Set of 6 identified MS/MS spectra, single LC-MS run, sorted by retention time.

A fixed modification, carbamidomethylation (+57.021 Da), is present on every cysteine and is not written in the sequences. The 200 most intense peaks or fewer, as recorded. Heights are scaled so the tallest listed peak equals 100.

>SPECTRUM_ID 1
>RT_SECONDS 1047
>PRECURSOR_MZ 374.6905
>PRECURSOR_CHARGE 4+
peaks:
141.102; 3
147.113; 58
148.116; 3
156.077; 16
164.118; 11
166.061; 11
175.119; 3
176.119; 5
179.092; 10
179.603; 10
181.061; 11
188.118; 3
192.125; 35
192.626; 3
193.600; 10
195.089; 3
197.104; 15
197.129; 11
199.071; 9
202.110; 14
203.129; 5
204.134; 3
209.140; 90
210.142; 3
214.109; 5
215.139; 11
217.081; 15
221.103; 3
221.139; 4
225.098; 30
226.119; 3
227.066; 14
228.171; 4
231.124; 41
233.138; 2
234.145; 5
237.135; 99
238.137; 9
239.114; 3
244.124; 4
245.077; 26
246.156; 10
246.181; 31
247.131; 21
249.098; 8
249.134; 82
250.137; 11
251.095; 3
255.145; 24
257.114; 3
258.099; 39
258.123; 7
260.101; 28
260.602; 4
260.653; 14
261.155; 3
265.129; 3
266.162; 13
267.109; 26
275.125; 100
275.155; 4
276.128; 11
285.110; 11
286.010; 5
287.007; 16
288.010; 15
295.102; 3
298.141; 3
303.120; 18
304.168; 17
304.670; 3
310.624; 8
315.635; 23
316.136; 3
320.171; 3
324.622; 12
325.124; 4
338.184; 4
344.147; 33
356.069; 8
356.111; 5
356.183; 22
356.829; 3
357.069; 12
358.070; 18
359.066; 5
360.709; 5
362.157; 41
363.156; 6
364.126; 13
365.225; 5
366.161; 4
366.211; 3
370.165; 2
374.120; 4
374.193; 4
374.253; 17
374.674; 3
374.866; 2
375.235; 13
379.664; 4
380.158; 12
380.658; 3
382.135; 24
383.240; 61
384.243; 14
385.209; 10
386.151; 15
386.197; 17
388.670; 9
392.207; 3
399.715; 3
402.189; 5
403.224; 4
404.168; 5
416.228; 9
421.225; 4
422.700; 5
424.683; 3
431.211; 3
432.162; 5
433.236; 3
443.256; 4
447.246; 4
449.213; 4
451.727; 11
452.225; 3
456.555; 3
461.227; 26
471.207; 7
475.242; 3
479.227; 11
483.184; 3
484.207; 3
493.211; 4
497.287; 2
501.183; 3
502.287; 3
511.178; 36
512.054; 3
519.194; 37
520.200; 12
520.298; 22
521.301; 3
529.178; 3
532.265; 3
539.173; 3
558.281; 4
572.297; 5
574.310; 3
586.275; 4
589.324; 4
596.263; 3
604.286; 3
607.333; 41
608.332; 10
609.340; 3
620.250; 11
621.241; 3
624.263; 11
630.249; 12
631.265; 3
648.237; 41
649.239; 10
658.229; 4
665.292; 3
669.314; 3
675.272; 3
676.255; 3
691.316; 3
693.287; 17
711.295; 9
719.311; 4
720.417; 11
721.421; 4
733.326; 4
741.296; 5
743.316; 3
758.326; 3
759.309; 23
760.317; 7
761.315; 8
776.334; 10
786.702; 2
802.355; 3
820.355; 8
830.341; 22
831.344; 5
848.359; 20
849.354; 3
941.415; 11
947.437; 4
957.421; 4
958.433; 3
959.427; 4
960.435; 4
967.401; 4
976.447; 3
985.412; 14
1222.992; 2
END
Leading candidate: KHHEDEISHHVK
Posterior probability: 99%
Molecular formula: C64H98N22O20
Bonds covered: 10 of 11
Interpreted peaks:
mz,ion
147.113,y1 +K
246.181,y2 +V
383.240,y3 +H
192.125,y3^2
520.298,y4 +H
260.653,y4^2
607.333,y5 +S
304.168,y5^2
720.417,y6 +I
360.709,y6^2
456.555,y11^3
266.162,b2 +KH
403.224,b3 +H
532.265,b4 +E
776.334,b6 +DE
388.670,b6^2
976.447,b8 +IS
228.171,y2-18
366.211,y3-17
502.287,y4-18
589.324,y5-18
416.228,y7-18^2
249.134,b2-17
385.209,b3-18
386.197,b3-17
193.600,b3-17^2
258.123,b4-17^2
315.635,b5-17^2
758.326,b6-18
759.309,b6-17
379.664,b6-18^2
380.158,b6-17^2
959.427,b8-17
320.171,internal-ISH-18
338.184,internal-ISH
344.147,internal-SHH-18
356.111,internal-EDE-18
362.157,internal-SHH
364.126,internal-HED-18
374.120,internal-EDE
374.193,internal-HHV
382.135,internal-HED
404.168,internal-HHE
461.227,internal-SHHV
475.242,internal-ISHH
511.178,internal-HEDE
519.194,internal-HHED
148.116,y1+i
192.626,y3^2+i
250.137,b2-17+i
261.155,y4^2+i
304.670,y5^2+i
316.136,b5-17^2+i
380.658,b6-17^2+i
384.243,y3+i
520.200,internal-HHED+i
521.301,y4+i
608.332,y5+i
609.340,y5+2i
721.421,y6+i
760.317,b6-17+i
960.435,b8-17+i

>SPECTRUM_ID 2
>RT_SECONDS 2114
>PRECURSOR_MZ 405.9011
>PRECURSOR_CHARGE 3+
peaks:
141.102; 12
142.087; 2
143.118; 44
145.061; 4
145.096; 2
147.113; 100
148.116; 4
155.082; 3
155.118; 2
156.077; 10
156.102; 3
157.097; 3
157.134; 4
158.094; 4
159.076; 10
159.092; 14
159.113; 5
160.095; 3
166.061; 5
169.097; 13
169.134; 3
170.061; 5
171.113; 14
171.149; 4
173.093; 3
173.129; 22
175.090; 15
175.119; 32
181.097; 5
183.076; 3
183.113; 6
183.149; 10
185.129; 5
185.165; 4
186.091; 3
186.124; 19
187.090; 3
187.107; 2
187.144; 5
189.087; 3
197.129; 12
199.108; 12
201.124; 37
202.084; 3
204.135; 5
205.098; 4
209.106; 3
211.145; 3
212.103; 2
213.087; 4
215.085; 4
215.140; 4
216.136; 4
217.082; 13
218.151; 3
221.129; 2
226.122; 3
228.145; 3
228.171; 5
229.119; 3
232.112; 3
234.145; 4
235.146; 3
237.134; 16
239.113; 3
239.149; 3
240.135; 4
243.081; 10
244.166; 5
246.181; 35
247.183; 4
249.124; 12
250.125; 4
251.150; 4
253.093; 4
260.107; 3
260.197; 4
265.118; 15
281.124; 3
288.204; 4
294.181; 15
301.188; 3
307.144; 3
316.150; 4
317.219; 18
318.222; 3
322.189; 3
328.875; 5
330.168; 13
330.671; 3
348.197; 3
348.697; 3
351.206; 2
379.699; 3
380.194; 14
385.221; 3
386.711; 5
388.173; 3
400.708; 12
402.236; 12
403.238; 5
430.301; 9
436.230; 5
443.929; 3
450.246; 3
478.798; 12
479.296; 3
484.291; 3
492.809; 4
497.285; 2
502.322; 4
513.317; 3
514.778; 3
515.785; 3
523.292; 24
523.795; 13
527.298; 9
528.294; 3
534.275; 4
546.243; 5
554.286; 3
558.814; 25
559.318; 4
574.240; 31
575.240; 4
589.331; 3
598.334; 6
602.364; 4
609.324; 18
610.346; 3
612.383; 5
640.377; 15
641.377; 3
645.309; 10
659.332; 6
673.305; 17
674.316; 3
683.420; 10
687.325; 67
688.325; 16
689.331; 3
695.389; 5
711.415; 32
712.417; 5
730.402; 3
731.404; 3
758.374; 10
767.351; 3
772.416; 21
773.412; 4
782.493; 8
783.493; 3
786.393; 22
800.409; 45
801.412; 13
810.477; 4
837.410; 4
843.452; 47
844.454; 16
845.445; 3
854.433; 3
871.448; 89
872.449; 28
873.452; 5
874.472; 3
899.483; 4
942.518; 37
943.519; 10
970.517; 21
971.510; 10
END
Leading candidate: VCARGEIIAVK
Posterior probability: 99%
Molecular formula: C52H94N16O15S
Bonds covered: 7 of 10
Interpreted peaks:
mz,ion
147.113,y1 +K
246.181,y2 +V
317.219,y3 +A
159.113,y3^2
430.301,y4 +I
478.798,y9^2
558.814,y10^2 +C
260.107,b2 +VC
673.305,b6
786.393,b7 +I
899.483,b8 +I
450.246,b8^2
970.517,b9 +A
228.171,y2-18
232.112,a2
645.309,a6
942.518,a9
148.116,y1+i
247.183,y2+i
318.222,y3+i
479.296,y9^2+i
559.318,y10^2+i
943.519,a9+i

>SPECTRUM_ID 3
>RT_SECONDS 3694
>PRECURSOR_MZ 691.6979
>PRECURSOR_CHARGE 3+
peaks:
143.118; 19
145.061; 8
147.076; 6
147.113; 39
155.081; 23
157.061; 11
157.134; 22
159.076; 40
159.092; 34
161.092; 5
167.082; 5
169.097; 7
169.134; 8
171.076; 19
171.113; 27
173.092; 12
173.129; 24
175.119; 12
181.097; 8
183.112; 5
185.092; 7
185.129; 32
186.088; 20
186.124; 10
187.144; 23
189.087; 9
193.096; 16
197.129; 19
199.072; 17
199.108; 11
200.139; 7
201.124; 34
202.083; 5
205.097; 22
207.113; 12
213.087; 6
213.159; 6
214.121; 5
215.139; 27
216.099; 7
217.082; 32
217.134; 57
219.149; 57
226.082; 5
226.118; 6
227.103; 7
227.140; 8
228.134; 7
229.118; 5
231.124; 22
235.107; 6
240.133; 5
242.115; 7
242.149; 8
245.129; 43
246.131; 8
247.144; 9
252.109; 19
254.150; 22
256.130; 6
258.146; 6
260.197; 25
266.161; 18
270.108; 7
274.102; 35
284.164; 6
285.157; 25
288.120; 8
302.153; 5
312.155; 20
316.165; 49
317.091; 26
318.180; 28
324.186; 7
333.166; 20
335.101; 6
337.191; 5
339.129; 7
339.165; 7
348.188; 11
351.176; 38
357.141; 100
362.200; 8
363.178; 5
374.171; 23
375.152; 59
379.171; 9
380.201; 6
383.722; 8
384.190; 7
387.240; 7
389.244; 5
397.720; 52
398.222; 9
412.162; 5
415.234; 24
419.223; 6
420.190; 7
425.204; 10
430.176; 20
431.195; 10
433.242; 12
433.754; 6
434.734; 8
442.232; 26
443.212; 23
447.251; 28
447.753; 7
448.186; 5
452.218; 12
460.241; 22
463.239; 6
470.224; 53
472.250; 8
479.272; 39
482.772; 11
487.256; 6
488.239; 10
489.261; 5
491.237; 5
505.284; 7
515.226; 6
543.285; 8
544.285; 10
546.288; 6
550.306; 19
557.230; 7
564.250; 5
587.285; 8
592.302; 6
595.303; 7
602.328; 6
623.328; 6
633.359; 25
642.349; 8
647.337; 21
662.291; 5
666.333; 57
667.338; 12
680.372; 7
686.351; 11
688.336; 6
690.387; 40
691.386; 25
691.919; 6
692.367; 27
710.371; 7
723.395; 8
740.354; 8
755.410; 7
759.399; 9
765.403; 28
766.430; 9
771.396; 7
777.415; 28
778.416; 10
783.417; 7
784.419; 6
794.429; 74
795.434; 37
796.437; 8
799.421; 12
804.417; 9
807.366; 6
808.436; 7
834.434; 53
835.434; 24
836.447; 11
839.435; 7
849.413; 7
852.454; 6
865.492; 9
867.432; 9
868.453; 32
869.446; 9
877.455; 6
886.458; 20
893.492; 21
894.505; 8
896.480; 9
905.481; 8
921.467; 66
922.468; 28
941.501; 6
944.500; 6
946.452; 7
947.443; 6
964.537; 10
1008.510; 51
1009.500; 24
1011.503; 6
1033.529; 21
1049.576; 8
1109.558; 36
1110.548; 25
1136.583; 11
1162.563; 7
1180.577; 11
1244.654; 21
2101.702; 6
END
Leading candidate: KHNVPFAVATSSGSGPFELK
Posterior probability: 99%
Molecular formula: C94H145N25O28
Bonds covered: 15 of 19
Interpreted peaks:
mz,ion
147.113,y1 +K
260.197,y2 +L
389.244,y3 +E
633.359,y5 +PF
777.415,y7 +SG
834.434,y8 +G
921.467,y9 +S
1008.510,y10 +S
1109.558,y11 +T
1180.577,y12 +A
266.161,b2 +KH
380.201,b3 +N
479.272,b4 +V
723.395,b6 +PF
362.200,b6^2
794.429,b7 +A
397.720,b7^2
893.492,b8 +V
447.251,b8^2
964.537,b9 +A
482.772,b9^2
759.399,y7-18
1162.563,y12-18
363.178,b3-17
202.083,internal-GSG
242.115,internal-SGP
242.149,internal-AVA
316.165,internal-PFA
318.180,internal-FAV
351.176,internal-HNV
374.171,internal-PFE
415.234,internal-VPFA
431.195,internal-GPFE
487.256,internal-PFEL
398.222,b7^2+i
447.753,b8^2+i
778.416,y7+i
795.434,b7+i
796.437,b7+2i
835.434,y8+i
922.468,y9+i

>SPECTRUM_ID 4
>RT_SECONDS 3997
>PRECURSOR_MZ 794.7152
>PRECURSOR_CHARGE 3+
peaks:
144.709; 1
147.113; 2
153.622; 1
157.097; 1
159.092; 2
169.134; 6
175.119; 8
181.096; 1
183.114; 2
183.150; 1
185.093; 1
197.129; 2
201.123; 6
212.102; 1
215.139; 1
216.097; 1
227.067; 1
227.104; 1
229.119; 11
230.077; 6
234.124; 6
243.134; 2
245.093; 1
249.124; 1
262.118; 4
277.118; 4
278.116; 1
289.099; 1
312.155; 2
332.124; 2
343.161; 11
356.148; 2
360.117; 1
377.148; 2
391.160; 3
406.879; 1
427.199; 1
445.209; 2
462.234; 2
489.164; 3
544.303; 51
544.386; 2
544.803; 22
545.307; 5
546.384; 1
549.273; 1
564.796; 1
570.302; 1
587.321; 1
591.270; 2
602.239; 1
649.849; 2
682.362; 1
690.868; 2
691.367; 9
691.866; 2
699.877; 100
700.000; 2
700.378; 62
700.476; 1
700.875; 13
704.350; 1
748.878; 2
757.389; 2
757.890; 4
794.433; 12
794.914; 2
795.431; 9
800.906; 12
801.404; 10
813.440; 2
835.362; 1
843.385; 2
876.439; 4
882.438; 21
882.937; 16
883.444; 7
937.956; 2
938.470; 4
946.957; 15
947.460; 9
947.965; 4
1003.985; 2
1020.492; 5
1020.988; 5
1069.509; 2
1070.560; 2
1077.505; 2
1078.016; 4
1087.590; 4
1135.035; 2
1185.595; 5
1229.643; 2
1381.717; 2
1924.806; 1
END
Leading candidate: IDNFEYSDPVDGSISRNQGLR
Posterior probability: 99%
Molecular formula: C101H156N30O37
Bonds covered: 11 of 20
Interpreted peaks:
mz,ion
175.119,y1 +R
587.321,y5
1087.590,y10
544.303,y10^2
699.877,y13^2 +PVD
757.389,y14^2 +D
800.906,y15^2 +S
882.438,y16^2 +Y
946.957,y17^2 +E
1020.492,y18^2 +F
1077.505,y19^2 +N
1135.035,y20^2 +D
229.119,b2 +ID
343.161,b3 +N
570.302,y5-17
813.440,y7-17
1070.560,y10-17
1185.595,y11-17
1381.717,y13-17
690.868,y13-18^2
691.367,y13-17^2
748.878,y14-17^2
937.956,y17-18^2
602.239,b5-17
201.123,a2
169.134,internal-PV-28
197.129,internal-PV
230.077,internal-DN
234.124,internal-NF-28
249.124,internal-FE-28
262.118,internal-NF
277.118,internal-FE
312.155,internal-DPV
377.148,internal-DNF
391.160,internal-NFE
544.803,y10^2+i
545.307,y10^2+2i
691.866,y13-17^2+i
700.378,y13^2+i
700.875,y13^2+2i
801.404,y15^2+i
882.937,y16^2+i
883.444,y16^2+2i
947.460,y17^2+i
947.965,y17^2+2i
1020.988,y18^2+i
1078.016,y19^2+i

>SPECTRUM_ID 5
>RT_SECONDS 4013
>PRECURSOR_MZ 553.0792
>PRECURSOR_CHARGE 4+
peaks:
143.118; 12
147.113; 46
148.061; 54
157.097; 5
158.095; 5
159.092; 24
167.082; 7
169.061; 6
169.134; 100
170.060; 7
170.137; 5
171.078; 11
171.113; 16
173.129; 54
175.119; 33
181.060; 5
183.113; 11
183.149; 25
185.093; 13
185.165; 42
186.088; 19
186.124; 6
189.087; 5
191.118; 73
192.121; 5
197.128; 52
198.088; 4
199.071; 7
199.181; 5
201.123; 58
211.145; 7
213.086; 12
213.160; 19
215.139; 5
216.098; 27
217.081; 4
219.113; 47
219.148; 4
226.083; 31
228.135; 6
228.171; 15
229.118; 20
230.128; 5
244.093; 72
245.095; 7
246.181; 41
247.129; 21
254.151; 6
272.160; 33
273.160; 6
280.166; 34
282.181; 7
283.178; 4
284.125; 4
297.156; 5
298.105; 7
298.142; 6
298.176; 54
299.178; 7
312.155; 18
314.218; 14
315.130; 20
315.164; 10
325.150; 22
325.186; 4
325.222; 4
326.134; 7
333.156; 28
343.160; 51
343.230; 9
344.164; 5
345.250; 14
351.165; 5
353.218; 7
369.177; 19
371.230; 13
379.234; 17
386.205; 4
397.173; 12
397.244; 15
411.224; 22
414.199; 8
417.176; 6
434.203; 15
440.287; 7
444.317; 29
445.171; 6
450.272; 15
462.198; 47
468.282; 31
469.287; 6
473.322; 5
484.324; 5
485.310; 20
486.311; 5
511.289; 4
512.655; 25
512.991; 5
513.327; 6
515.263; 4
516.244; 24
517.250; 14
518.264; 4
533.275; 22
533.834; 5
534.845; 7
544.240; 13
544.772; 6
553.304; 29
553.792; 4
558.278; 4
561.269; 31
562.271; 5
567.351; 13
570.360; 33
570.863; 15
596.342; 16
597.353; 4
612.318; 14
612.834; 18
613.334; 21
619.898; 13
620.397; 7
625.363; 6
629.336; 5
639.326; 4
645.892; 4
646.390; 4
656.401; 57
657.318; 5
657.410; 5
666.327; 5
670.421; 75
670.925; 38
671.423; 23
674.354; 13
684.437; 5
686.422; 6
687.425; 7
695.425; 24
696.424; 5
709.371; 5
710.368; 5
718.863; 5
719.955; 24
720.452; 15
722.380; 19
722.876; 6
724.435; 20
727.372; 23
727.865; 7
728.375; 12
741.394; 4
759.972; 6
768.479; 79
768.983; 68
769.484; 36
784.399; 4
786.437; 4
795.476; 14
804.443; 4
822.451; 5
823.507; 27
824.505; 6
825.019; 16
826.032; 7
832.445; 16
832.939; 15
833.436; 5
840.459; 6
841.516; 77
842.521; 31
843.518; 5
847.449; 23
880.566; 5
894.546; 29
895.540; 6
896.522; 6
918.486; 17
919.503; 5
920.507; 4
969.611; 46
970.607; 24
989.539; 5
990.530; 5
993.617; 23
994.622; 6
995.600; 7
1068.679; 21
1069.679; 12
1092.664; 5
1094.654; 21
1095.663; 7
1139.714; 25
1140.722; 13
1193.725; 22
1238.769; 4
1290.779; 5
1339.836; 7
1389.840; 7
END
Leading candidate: FANEVIPVTVAVKGKPDVVVK
Posterior probability: 99%
Molecular formula: C103H173N25O28
Bonds covered: 17 of 20
Interpreted peaks:
mz,ion
147.113,y1 +K
246.181,y2 +V
345.250,y3 +V
173.129,y3^2
444.317,y4 +V
656.401,y6 +PD
841.516,y8 +GK
969.611,y9 +K
485.310,y9^2
1068.679,y10 +V
534.845,y10^2
1139.714,y11 +A
570.360,y11^2
1238.769,y12 +V
619.898,y12^2
1339.836,y13 +T
670.421,y13^2
719.955,y14^2 +V
768.479,y15^2 +P
512.655,y15^3
825.019,y16^2 +I
219.113,b2 +FA
333.156,b3 +N
462.198,b4 +E
561.269,b5 +V
674.354,b6 +I
228.171,y2-18
823.507,y8-18
759.972,y15-17^2
445.171,b4-17
544.240,b5-17
657.318,b6-17
191.118,a2
434.203,a4
533.275,a5
254.151,internal-TVA-18
272.160,internal-TVA
280.166,internal-PVT-18
283.178,internal-GKP
298.176,internal-PVT
312.155,internal-PDV
314.218,internal-KGK
315.130,internal-ANE
325.150,internal-NEV-18
343.160,internal-NEV
371.230,internal-VTVA
397.244,internal-PVTV
411.224,internal-PDVV
414.199,internal-ANEV
468.282,internal-PVTVA
567.351,internal-PVTVAV
192.121,a2+i
273.160,internal-TVA+i
299.178,internal-PVT+i
344.164,internal-NEV+i
469.287,internal-PVTVA+i
512.991,y15^3+i
513.327,y15^3+2i
562.271,b5+i
570.863,y11^2+i
620.397,y12^2+i
657.410,y6+i
670.925,y13^2+i
671.423,y13^2+2i
720.452,y14^2+i
768.983,y15^2+i
769.484,y15^2+2i
824.505,y8-18+i
842.521,y8+i
843.518,y8+2i
970.607,y9+i
1069.679,y10+i
1140.722,y11+i

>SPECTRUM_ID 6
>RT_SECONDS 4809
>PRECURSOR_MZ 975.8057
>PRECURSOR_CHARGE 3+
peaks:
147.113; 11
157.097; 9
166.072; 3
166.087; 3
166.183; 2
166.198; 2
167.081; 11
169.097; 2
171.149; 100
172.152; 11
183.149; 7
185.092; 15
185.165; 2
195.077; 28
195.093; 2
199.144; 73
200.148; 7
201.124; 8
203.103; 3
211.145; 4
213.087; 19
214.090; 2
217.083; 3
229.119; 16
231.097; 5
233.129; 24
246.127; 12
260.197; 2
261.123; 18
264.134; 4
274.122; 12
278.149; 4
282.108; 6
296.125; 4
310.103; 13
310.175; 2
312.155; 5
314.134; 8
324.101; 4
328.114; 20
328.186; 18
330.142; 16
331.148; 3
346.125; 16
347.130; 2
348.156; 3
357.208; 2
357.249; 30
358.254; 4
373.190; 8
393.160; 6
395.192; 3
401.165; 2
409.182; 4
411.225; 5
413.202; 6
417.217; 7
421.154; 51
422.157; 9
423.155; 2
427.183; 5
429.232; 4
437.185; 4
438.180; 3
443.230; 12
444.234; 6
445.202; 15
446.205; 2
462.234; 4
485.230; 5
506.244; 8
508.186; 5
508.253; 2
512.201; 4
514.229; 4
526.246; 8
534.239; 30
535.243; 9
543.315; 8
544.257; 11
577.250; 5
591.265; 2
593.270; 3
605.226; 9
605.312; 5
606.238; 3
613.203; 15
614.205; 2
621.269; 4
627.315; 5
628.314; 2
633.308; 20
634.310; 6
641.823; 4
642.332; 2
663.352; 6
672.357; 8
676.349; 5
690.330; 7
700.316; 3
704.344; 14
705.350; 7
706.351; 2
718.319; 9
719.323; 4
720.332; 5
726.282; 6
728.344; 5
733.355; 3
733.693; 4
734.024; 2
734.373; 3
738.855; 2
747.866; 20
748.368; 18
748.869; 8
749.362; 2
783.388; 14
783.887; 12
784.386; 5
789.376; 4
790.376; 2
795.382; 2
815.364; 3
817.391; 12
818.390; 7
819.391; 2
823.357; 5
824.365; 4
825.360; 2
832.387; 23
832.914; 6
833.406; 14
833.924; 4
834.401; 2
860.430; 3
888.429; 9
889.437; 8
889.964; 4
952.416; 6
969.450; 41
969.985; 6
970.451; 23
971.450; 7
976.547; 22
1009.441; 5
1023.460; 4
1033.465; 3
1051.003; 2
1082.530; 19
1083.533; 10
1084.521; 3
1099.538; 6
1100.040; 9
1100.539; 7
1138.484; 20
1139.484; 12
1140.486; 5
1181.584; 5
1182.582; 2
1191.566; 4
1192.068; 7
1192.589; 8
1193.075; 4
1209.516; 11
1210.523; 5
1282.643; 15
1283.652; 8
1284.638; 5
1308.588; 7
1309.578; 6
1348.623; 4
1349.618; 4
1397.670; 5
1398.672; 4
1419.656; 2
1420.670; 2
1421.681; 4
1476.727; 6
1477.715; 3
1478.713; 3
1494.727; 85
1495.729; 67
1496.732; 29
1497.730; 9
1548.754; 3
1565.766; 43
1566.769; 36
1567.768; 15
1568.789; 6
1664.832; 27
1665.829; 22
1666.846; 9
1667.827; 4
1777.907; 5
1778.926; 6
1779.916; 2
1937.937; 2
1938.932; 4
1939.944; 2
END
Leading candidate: VVETDPSPYCIVAPDTVIHCEGEPIK
Posterior probability: 99%
Molecular formula: C128H201N31O43S2
Bonds covered: 22 of 25
Interpreted peaks:
mz,ion
147.113,y1 +K
260.197,y2 +I
357.249,y3 +P
543.315,y5 +GE
672.357,y6 +E
832.387,y7 +C
969.450,y8 +H
485.230,y8^2
1082.530,y9 +I
1181.584,y10 +V
1282.643,y11 +T
641.823,y11^2
1397.670,y12 +D
1494.727,y13 +P
747.866,y13^2
1565.766,y14 +A
783.388,y14^2
1664.832,y15 +V
832.914,y15^2
1777.907,y16 +I
1937.937,y17 +C
1051.003,y18^2 +Y
1099.538,y19^2 +P
1191.566,y21^2 +PS
199.144,b2 +VV
328.186,b3 +E
429.232,b4 +T
544.257,b5 +D
728.344,b7 +PS
815.364,y7-17
952.416,y8-17
633.308,y11-17^2
690.330,y12-18^2
1476.727,y13-18
738.855,y13-18^2
1548.754,y14-17
310.175,b3-18
411.225,b4-18
526.246,b5-18
1938.932,b18-18
171.149,a2
157.097,internal-PS-28
167.081,internal-PS-18
169.097,internal-AP
183.149,internal-PI-28
185.092,internal-PS
201.124,internal-TV
203.103,internal-ET-28
211.145,internal-PI
213.087,internal-DP
217.083,internal-TD
229.119,internal-VE
231.097,internal-ET
233.129,internal-PY-28
246.127,internal-CI-28
261.123,internal-PY
274.122,internal-CI
296.125,internal-TDP-18
314.134,internal-TDP
324.101,internal-YC
328.114,internal-ETD-18
330.142,internal-SPY-18
346.125,internal-ETD
348.156,internal-SPY
373.190,internal-CIV
401.165,internal-TDPS
413.202,internal-PDTV
421.154,internal-PYC
437.185,internal-YCI
508.186,internal-SPYC
534.239,internal-PYCI
704.344,internal-PYCIVA
718.319,internal-PSPYCI
172.152,a2+i
200.148,b2+i
214.090,internal-DP+i
331.148,internal-SPY-18+i
347.130,internal-ETD+i
358.254,y3+i
422.157,internal-PYC+i
535.243,internal-PYCI+i
705.350,internal-PYCIVA+i
706.351,internal-PYCIVA+2i
719.323,internal-PSPYCI+i
748.368,y13^2+i
748.869,y13^2+2i
783.887,y14^2+i
784.386,y14^2+2i
970.451,y8+i
971.450,y8+2i
1083.533,y9+i
1100.040,y19^2+i
1100.539,y19^2+2i
1182.582,y10+i
1192.068,y21^2+i
1283.652,y11+i
1398.672,y12+i
1495.729,y13+i
1496.732,y13+2i
1497.730,y13+3i
1566.769,y14+i
1567.768,y14+2i
1665.829,y15+i
1666.846,y15+2i
1939.944,b18-18+i

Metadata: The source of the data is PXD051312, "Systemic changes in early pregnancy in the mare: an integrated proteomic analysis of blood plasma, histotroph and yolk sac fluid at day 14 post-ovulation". Source species: Equus caballus. Cleavage enzyme: trypsin. Fragmentation: HCD.